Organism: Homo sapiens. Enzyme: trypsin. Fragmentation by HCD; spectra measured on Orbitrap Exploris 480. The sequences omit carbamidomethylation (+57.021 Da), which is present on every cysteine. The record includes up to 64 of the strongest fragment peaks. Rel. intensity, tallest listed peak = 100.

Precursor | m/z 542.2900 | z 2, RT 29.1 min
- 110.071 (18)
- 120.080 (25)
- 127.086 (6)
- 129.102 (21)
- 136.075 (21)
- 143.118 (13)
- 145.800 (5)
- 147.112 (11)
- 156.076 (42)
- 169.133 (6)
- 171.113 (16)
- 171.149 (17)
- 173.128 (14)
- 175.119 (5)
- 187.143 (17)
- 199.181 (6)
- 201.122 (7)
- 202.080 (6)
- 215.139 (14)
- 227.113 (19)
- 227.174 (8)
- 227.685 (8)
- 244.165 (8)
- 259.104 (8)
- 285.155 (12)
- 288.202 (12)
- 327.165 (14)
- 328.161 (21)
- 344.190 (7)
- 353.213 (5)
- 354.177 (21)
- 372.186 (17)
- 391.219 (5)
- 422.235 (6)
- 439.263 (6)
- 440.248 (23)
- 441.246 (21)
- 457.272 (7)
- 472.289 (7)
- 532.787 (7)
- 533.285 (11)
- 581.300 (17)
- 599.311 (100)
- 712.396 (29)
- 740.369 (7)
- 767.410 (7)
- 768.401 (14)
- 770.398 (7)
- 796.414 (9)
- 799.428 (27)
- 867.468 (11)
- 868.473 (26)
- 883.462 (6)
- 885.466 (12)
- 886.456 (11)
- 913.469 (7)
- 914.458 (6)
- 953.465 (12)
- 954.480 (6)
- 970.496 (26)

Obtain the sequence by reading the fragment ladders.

The 2+ precursor at m/z 542.2900 corresponds to a neutral mass of 1082.565 Da.

y ions in order from the C-terminus, measured from water plus a proton (19.018):
y1 156.076: +137.058 = H
y2 227.113: +71.037 = A
y3 328.161: +101.048 = T
y4 441.246: +113.085 = L/I
y6 599.311: +158.065 = a gap that may be A + S, or G + T (this step gives no order)
y7 712.396: +113.085 = L/I
y8 799.428: +87.032 = S
y9 913.469: +114.041 = N
y10 970.496: +57.027 = G
From the last y ion to the intact peptide (MH+): 113.08 = L/I

b ladder from the N-terminus, baseline proton = 1.007:
b2 171.113: +170.106 = a gap that may be A + V, or G + L/I (this step gives no order)
b3 285.155: +114.042 = N
b4 372.186: +87.031 = S

What the steps support is LGNSL<158.065>LTAH; they leave the rest open. L = Leu or Ile.

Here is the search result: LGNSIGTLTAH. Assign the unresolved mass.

158.065 = GT (calculated 158.069)
Calculated mass 1082.572 Da; observed 1082.565 Da.

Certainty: 99%
Labelled peaks:
156.076 → y1 +H
227.113 → y2 +A
328.161 → y3 +T
441.246 → y4 +L
599.311 → y6 +GT
712.396 → y7 +I
799.428 → y8 +S
913.469 → y9 +N
970.496 → y10 +G
171.113 → b2 +LG
285.155 → b3 +N
372.186 → b4 +S
581.300 → y6-H2O
953.465 → y10-NH3
354.177 → b4-H2O
143.118 → a2
344.190 → a4
533.285 → prec-H2O(2+)
173.128 → internal SI-CO
187.143 → internal TL-CO
201.122 → internal SI
202.080 → internal NS
215.139 → internal TL
259.104 → internal GNS
110.071 → immonium H